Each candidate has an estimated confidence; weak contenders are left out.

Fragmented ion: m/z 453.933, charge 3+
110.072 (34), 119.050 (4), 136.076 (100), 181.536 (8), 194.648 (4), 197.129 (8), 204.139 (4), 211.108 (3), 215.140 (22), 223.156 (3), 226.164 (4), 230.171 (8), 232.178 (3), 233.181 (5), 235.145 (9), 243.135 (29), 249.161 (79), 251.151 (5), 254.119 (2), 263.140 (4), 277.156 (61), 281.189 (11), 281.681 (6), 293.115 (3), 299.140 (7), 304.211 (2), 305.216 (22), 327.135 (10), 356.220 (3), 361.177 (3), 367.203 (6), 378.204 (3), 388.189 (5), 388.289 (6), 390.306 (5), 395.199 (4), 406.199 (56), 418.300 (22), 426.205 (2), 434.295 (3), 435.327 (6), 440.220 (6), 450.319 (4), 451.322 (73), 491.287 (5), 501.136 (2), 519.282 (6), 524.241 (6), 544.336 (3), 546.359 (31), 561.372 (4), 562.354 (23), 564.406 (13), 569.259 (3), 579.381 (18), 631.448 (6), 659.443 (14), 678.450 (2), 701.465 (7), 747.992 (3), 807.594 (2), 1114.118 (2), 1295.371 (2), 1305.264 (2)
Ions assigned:
y1 451.322
y1^2 226.164
y2 579.381
y3 678.450
b2 277.156
b3 406.199
b4 519.282
y1-17 434.295
y2-18 561.372
y2-17 562.354
y2-17^2 281.681
b3-18 388.189
a2 249.161
a3 378.204
a4 491.287
int IE-28 215.140
int YV-28 235.145
int IE 243.135
int YV 263.140
int IEI 356.220
immonium Y 136.076
intact tag 305.216
Leading candidate: YIEIYVQK[+304.2071]
Confidence: 0.99
Mods: a TMTpro tag on K8; Formula: C59[13C]7H103N11[15N]2O17; Theoretical neutral mass: 1358.7770 Da; Matched intensity: 65%; Bonds covered: 6 of 7; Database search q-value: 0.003; Measured neutral mass: 1358.777 Da; Order not fixed by the main ion series: Y1-I2

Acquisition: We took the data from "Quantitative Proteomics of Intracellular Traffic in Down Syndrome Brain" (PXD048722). The sample originates from Mus musculus. Cortex synaptic (Triton-insoluble) fraction; urea/thiourea extraction, barocycler trypsin digestion, TMTpro 16plex labelling, high-pH reversed-phase fractionation with concatenation; nanoLC C18 on Orbitrap Eclipse with FAIMS (CV -45/-60/-75), HCD MS2. The digesting enzyme was trypsin.